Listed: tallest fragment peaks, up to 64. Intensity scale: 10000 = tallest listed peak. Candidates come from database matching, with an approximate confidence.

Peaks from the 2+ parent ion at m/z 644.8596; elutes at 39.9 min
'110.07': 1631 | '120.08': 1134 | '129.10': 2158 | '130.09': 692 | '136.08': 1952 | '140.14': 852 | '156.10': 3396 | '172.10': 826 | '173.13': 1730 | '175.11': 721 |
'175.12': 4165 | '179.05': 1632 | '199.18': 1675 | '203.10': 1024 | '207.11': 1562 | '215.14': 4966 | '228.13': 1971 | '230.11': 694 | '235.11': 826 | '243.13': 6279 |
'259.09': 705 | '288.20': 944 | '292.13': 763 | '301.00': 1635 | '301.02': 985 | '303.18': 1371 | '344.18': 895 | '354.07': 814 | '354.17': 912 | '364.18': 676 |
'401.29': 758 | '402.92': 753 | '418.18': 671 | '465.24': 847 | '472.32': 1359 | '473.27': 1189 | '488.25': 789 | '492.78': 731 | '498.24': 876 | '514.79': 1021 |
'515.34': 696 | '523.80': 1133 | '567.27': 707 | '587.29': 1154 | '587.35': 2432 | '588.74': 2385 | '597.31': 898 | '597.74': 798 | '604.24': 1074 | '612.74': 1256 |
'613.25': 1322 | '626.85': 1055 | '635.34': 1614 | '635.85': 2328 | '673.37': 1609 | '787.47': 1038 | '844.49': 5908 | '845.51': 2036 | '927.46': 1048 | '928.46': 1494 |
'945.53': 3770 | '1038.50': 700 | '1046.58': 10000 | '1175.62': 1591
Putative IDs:
1) IETTGK[Lactyl]DAILR (prob. 0.90)
PTMs: lactylation on K6
Chemical formula: C55H97N15O20
Calculated mass: 1287.7034 Da
Cleavages seen: 10 of 10
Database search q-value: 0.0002
Order not shown by the fragments: none
Assignments:
175.11  internal TT-CO
175.12  y1
203.10  internal TT
215.14  a2
243.13  b2
288.20  y2
344.18  b3
401.29  y3
472.32  y4
473.27  y8(2+)
514.79  y9-H2O(2+)
523.80  y9(2+)
587.35  y5
635.85  p-H2O(2+)
787.47  y6
844.49  y7
945.53  y8
1046.58  y9
1175.62  y10

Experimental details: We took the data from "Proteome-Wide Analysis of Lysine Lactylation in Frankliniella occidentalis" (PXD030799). The specimen is from Frankliniella sp. BIOUG14947-G11. Sample conditions: material: whole insect; extract: anti-lactyllysine immunoaffinity enrichment. Proteins were digested with trypsin. Spectra were acquired by HCD fragmentation; the instrument was Q Exactive HF.